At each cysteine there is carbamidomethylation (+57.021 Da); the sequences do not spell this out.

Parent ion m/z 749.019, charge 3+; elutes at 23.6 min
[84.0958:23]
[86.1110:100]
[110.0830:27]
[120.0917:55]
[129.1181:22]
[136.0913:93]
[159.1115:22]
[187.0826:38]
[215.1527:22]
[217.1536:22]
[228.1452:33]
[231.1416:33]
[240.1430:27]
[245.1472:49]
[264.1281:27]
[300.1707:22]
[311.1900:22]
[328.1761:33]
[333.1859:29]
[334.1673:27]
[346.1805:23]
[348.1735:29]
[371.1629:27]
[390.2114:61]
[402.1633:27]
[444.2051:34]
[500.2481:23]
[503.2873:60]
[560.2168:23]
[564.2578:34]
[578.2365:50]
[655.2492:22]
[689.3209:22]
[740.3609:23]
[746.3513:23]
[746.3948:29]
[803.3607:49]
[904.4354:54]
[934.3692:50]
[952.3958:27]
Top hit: TPFMSDWSYLITGGGEIGGEK (confident, 99%)
PTMs: none; Elemental formula: C101H149N23O33S; Calculated mass: 2244.0409 Da; Backbone bonds with an ion: 10 of 20; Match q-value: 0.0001
What each peak is: y4 (390.2114), y5 (503.2873), y10 (904.4354), internal PFMSD (578.2365), b8-18 (934.3692), y9 (803.3607), y4-17^2 (187.0826), y10-17^2 (444.2051), b5 (564.2578), b3-18 (328.1761), y3 (333.1859), b8 (952.3958), b3 (346.1805), y11-18^2 (500.2481), y8 (746.3513), y7 (689.3209)

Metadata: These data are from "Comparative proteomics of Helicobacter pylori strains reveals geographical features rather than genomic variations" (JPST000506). Conditions of this sample: organism: Helicobacter pylori. Enzymatic digestion was performed using trypsin.